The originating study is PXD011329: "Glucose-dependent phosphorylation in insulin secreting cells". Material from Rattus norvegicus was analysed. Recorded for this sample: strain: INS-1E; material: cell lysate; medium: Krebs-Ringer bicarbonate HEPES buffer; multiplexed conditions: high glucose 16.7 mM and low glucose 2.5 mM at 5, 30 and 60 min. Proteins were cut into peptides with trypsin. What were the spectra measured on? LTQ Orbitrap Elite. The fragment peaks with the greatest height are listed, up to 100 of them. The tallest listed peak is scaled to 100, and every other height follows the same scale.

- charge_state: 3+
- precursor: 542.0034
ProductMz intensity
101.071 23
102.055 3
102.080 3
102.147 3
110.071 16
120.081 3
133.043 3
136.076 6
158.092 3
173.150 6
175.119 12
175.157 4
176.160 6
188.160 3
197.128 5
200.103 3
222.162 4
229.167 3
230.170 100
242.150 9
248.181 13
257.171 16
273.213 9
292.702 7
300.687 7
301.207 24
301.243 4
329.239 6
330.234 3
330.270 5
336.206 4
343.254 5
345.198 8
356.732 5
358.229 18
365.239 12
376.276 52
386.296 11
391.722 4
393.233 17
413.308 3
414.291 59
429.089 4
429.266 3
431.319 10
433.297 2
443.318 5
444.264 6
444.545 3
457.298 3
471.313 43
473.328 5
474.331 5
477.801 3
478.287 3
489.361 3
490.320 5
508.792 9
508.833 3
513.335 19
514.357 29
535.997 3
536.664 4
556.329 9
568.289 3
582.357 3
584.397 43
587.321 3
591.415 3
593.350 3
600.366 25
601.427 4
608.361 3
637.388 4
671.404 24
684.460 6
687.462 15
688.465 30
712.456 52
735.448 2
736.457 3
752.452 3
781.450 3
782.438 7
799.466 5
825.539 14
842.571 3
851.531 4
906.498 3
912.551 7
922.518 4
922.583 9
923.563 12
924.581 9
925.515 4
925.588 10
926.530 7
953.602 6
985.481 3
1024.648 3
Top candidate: [+229.1629]-QILQLQASHK[+229.1629]
Assignment confidence: 99%
Precursor error: +0.6 ppm; Share of listed intensity explained: 49%; Backbone bonds with an ion: 9 of 9; Precursor neutral mass: 1622.988 Da
Fragment assignments: 101.071 = imm Q, 110.071 = imm H, 230.170 = whole tag, 257.171 = y2++, 300.687 = y3++, 330.234 = a1, 336.206 = y4++, 358.229 = b1, 376.276 = y1, 391.722 = y5-NH3++, 443.318 = a2, 471.313 = b2, 513.335 = y2, 535.997 = p-H2O+++, 582.357 = y3-H2O, 584.397 = b3, 600.366 = y3, 671.404 = y4, 684.460 = a4, 712.456 = b4, 781.450 = y5-H2O, 782.438 = y5-NH3, 799.466 = y5, 825.539 = b5, 912.551 = y6, 953.602 = b6